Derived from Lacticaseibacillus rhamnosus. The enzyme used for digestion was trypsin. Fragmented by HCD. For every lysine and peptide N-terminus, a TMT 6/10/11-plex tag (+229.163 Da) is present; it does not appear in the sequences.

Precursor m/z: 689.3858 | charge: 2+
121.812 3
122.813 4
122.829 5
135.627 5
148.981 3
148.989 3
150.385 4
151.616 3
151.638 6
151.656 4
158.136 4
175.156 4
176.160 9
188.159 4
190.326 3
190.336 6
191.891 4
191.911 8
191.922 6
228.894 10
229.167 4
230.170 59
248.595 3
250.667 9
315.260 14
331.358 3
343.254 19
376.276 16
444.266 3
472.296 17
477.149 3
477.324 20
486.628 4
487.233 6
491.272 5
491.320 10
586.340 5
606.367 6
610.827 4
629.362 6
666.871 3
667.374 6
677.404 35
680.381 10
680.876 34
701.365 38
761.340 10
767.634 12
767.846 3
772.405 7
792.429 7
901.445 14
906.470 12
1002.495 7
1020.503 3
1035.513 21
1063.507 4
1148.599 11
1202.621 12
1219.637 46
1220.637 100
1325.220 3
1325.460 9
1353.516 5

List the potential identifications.
IENDAETK
Confidence in the match: almost certain, 99%

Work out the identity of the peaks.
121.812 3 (?)
122.813 4 (?)
122.829 5 (?)
135.627 5 (?)
148.981 3 (?)
148.989 3 (?)
150.385 4 (?)
151.616 3 (?)
151.638 6 (?)
151.656 4 (?)
158.136 4 (?)
175.156 4 (?)
176.160 9 (?)
188.159 4 (?)
190.326 3 (?)
190.336 6 (?)
191.891 4 (?)
191.911 8 (?)
191.922 6 (?)
228.894 10 (?)
229.167 4 (?)
230.170 59 (tag ion)
248.595 3 (?)
250.667 9 (?)
315.260 14 (a1)
331.358 3 (?)
343.254 19 (b1)
376.276 16 (y1)
444.266 3 (?)
472.296 17 (b2)
477.149 3 (?)
477.324 20 (y2)
486.628 4 (?)
487.233 6 (?)
491.272 5 (?)
491.320 10 (?)
586.340 5 (b3)
606.367 6 (y3)
610.827 4 (?)
629.362 6 (?)
666.871 3 (?)
667.374 6 (?)
677.404 35 (y4)
680.381 10 (precursor-H2O(2+))
680.876 34 (precursor-NH3(2+))
701.365 38 (b4)
761.340 10 (?)
767.634 12 (?)
767.846 3 (?)
772.405 7 (b5)
792.429 7 (y5)
901.445 14 (b6)
906.470 12 (y6)
1002.495 7 (b7)
1020.503 3 (?)
1035.513 21 (y7)
1063.507 4 (?)
1148.599 11 (?)
1202.621 12 (?)
1219.637 46 (?)
1220.637 100 (?)
1325.220 3 (?)
1325.460 9 (?)
1353.516 5 (?)